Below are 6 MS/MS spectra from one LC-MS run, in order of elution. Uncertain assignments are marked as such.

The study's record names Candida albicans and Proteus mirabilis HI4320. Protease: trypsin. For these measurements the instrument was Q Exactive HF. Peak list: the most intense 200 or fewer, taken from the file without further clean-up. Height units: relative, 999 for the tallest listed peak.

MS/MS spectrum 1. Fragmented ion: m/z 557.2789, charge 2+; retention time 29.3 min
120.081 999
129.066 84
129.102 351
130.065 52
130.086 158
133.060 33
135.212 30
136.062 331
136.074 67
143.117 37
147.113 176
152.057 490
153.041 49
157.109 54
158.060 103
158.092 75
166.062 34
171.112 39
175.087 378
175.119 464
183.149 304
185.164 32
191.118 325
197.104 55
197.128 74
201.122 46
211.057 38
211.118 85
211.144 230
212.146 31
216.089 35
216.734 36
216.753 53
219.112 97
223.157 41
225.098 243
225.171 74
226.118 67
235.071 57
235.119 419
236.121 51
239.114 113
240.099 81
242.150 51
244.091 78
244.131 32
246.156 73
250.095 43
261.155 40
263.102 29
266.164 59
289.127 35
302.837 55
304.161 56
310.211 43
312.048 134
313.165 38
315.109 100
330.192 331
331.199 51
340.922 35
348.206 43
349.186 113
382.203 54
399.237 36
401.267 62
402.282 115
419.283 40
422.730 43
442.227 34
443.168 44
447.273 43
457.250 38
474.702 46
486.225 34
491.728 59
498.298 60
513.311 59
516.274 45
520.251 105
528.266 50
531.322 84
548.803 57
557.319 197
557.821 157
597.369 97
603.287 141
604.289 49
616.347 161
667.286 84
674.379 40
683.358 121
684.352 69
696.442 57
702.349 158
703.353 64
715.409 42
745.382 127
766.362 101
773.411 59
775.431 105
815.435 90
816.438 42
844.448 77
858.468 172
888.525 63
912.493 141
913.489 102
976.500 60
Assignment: HPLVM(+15.99)GNW(+15.99)K
ID confidence: toss-up, 40%
Labelled peaks: 147.113: y1, 349.186: y2, 520.251: y4, 667.286: y5, 976.500: y8, 235.119: b2, 348.206: b3, 447.273: b4, 129.102: y1-H2O, 130.086: y1-NH3, 603.287: y5-CH4SO, 815.435: y7-CH4SO, 912.493: y8-CH4SO, 330.192: b3-H2O, 236.121: b2 isotope, 604.289: y5-CH4SO isotope, 816.438: y7-CH4SO isotope, 913.489: y8-CH4SO isotope

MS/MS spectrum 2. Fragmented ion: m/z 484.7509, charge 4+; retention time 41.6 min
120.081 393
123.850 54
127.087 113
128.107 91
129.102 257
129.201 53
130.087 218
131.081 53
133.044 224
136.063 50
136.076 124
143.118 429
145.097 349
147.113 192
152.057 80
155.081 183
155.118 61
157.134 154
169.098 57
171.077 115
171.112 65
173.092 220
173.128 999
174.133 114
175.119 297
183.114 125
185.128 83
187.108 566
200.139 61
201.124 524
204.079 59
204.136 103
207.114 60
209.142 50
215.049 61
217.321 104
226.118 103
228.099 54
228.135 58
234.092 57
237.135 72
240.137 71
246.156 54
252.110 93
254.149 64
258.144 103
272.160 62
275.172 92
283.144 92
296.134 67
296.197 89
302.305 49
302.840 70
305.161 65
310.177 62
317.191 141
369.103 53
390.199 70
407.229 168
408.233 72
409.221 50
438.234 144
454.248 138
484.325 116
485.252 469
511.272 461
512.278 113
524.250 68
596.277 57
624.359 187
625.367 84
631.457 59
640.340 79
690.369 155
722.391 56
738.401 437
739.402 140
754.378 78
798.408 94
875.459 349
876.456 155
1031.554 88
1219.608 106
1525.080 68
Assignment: ISIATAC(+57.02)TSGVHNIGHAAR
ID confidence: near certain, 99%
Labelled peaks: 175.119: y1, 246.156: y2, 317.191: y3, 454.248: y4, 511.272: y5, 624.359: y6, 738.401: y7, 875.459: y8, 438.234: y8 2+, 1031.554: y10, 201.124: b2, 183.114: b2-H2O, 296.197: b3-H2O, 173.128: a2, 254.149: internal SIA-H2O, 272.160: internal SIA, 133.044: Imm-C(cam), 174.133: a2 isotope, 512.278: y5 isotope, 625.367: y6 isotope, 739.402: y7 isotope, 876.456: y8 isotope

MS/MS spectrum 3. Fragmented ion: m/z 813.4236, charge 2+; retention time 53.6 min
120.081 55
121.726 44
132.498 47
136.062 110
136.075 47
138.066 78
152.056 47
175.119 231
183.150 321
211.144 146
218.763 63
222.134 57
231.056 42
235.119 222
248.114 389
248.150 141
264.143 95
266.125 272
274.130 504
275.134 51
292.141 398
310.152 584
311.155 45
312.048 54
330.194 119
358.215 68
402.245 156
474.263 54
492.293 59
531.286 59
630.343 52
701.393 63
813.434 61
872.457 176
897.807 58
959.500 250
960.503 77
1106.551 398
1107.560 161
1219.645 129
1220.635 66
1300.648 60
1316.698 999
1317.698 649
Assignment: ATHPIFSGNAVENIR
ID confidence: near certain, 99%
Labelled peaks: 175.119: y1, 402.245: y3, 531.286: y4, 701.393: y6, 872.457: y8, 959.500: y9, 1106.551: y10, 1219.645: y11, 1316.698: y12, 310.152: b3, 292.141: b3-H2O, 183.150: internal PI-CO, 211.144: internal PI, 235.119: internal HP, 358.215: internal PIF, 120.081: Imm-F, 311.155: b3 isotope, 960.503: y9 isotope, 1107.560: y10 isotope, 1317.698: y12 isotope

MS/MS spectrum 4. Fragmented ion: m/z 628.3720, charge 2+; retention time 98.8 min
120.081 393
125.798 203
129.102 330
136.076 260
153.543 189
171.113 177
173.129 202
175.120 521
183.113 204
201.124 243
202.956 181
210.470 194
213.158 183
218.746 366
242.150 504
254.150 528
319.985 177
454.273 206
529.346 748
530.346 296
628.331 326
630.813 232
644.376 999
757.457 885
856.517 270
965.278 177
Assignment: ASLQVLN(+0.98)AIAVR
ID confidence: very likely, 90%
Labelled peaks: 175.120: y1, 529.346: y5, 644.376: y6, 757.457: y7, 856.517: y8, 254.150: b3-H2O, 171.113: internal AV, 173.129: internal SL-CO, 183.113: internal SL-H2O, 201.124: internal SL, 213.158: internal VL, 242.150: internal LQ, 530.346: y5 isotope

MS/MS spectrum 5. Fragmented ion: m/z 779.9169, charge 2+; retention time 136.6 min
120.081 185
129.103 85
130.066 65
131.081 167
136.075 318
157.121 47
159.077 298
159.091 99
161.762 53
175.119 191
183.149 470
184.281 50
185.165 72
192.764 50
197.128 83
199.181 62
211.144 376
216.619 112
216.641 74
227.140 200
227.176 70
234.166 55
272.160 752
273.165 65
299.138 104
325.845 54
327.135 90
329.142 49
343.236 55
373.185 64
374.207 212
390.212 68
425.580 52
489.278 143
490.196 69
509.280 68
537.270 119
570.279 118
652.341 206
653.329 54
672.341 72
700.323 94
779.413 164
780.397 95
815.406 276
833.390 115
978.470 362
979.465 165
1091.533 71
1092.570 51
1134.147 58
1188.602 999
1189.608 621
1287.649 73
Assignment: SAIVPLYYYVNTR
ID confidence: near certain, 99%
Labelled peaks: 175.119: y1, 390.212: y3, 489.278: y4, 652.341: y5, 815.406: y6, 978.470: y7, 1188.602: y9, 159.077: b2, 272.160: b3, 373.185: y3-NH3, 537.270: y8-H2O 2+, 131.081: a2, 183.149: internal PL-CO, 197.128: internal VP, 211.144: internal PL, 299.138: internal YY-CO, 327.135: internal YY, 374.207: internal PLY, 490.196: internal YYY, 136.075: Imm-Y, 273.165: b3 isotope, 979.465: y7 isotope, 1189.608: y9 isotope

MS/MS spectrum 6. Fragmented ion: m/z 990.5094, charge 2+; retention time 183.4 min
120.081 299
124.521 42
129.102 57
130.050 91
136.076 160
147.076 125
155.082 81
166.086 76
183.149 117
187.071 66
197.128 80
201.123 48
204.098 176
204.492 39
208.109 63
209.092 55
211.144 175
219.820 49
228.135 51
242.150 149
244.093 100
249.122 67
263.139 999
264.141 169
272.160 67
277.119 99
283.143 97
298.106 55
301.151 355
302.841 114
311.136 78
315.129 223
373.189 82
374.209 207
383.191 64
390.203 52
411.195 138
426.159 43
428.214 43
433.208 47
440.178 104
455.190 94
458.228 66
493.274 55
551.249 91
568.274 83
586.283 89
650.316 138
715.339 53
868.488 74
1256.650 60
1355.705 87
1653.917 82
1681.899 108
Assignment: QDAISALQPLYFELQPF
ID confidence: very likely, 85%
Labelled peaks: 166.086: y1, 263.139: y2, 244.093: b2, 315.129: b3, 428.214: b4, 586.283: b6, 373.189: y3-H2O, 298.106: b3-NH3, 568.274: b6-H2O, 272.160: internal AIS, 374.209: internal PLY, 390.203: internal FEL, 440.178: internal YFE, 650.316: internal PLYFE, 120.081: Imm-F, 136.076: Imm-Y, 264.141: y2 isotope